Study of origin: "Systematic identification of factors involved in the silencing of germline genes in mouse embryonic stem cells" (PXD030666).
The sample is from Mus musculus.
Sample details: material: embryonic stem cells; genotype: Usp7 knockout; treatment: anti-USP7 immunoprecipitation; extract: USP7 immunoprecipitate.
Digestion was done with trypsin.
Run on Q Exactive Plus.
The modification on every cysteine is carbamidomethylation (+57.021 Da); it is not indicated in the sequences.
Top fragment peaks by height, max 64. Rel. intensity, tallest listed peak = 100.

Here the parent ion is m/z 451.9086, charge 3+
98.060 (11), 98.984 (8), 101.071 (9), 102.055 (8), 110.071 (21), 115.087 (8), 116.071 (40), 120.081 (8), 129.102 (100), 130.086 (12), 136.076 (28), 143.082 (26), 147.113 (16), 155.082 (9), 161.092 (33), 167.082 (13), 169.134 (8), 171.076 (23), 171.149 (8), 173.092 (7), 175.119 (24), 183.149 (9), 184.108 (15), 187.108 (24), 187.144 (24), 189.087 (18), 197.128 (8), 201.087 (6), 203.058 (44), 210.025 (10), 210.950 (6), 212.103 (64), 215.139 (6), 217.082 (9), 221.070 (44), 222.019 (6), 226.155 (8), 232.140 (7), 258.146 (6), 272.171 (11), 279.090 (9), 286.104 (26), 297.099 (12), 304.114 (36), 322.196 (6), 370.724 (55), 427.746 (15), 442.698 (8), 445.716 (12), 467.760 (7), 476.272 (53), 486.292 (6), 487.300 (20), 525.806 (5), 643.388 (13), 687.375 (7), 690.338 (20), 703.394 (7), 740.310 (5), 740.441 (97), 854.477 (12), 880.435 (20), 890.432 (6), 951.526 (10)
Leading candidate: STDVPNPGVSKPR, 99%
Modifications: none
Elemental formula: C57H96N18O20
Calculated mass: 1352.7048 Da
Precursor error: -0.6 ppm
Backbone bonds with an ion: 9 of 12
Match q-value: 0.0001
Species: Mus musculus
Stretches of unproven order: S1-T2, G8-V9, S10-K11
What each peak is:
740.44 y7
370.72 y7++
476.27 y9++
304.11 b3
161.09 a2
286.10 b3-H2O
175.12 y1
171.08 b2-H2O
487.30 y4
189.09 b2
427.75 y8++
643.39 y6
854.48 y8
272.17 y2
467.76 y9-NH3++
322.20 y6++
525.81 y10++